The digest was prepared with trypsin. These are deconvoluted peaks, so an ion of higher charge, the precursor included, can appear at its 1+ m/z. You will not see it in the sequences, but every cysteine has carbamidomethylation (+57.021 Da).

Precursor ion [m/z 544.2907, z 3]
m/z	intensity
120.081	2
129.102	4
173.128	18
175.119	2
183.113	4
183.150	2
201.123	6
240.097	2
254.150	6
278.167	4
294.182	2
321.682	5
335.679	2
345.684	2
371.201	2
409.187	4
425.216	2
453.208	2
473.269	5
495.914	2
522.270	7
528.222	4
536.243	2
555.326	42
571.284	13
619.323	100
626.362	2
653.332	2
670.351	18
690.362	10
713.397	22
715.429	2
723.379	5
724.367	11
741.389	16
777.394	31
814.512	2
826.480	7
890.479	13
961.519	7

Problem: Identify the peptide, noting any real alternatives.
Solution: SLQQNVALSAPIM[Oxidation]SR [99%]

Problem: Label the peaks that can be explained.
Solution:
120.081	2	unassigned
129.102	4	unassigned
173.128	18	a(2)
175.119	2	y(1)
183.113	4	b(2)-H2O
183.150	2	unassigned
201.123	6	b(2)
240.097	2	unassigned
254.150	6	unassigned
278.167	4	unassigned
294.182	2	unassigned
321.682	5	unassigned
335.679	2	unassigned
345.684	2	y(6)++
371.201	2	unassigned
409.187	4	y(3)
425.216	2	unassigned
453.208	2	unassigned
473.269	5	unassigned
495.914	2	unassigned
522.270	7	y(4)
528.222	4	unassigned
536.243	2	unassigned
555.326	42	y(5)-CH4SO
571.284	13	b(5)
619.323	100	y(5)
626.362	2	y(6)-CH4SO
653.332	2	b(6)-NH3
670.351	18	b(6)
690.362	10	y(6)
713.397	22	a(7)
715.429	2	unassigned
723.379	5	b(7)-H2O
724.367	11	b(7)-NH3
741.389	16	b(7)
777.394	31	y(7)
814.512	2	unassigned
826.480	7	y(8)-CH4SO
890.479	13	y(8)
961.519	7	y(9)

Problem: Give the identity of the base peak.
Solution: mz=619.323; ion=y(5); description=the last 5 residues (PIMSR), charge 1+